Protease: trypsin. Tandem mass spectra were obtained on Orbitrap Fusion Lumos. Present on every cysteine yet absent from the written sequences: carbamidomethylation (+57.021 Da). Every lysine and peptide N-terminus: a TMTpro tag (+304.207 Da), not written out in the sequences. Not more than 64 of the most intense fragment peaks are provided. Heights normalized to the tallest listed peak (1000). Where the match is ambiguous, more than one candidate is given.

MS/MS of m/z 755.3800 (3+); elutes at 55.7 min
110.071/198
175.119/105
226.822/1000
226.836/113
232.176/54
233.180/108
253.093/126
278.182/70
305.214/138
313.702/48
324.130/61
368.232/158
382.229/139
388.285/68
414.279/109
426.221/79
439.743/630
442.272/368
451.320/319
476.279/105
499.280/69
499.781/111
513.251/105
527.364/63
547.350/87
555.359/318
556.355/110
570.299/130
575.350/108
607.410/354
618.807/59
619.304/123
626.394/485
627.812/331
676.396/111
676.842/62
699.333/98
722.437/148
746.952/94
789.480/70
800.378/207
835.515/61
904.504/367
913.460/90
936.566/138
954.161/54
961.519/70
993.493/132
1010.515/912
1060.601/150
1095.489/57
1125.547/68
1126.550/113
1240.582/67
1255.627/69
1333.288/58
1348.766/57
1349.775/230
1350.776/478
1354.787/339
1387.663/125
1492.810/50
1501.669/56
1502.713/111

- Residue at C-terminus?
  R, arginine.

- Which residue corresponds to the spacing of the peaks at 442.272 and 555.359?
  The two peaks differ by 113.087; this matches leucine or isoleucine (L/I), residue mass 113.084.

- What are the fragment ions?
  y1 175.119
y3 426.221
y4 513.251
y5 699.333
y6 800.378
y7 913.460
y8 1010.515
y9 1125.547
y12 1501.669
b1 442.272
b2 555.359
b2++ 278.182
b3 626.394
b3++ 313.702
b4++ 382.229
b5++ 439.743
b7++ 570.299
b8++ 627.812
y8-NH3 993.493
b8-H2O++ 618.807
b8-NH3++ 619.304
a1 414.279
a2 527.364
int(HD) 253.093
int(AHD) 324.130
imm H 110.071
tag ion 305.214

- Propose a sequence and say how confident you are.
  HIAHDFNDPLTWSHNR, 99%

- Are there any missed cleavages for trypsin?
  The peptide contains none.

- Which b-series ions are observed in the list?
  b1, b2, b3, b4, b5, b7 and b8.

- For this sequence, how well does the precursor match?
  A theoretical m/z of 755.3809 puts the error at -1.1 ppm.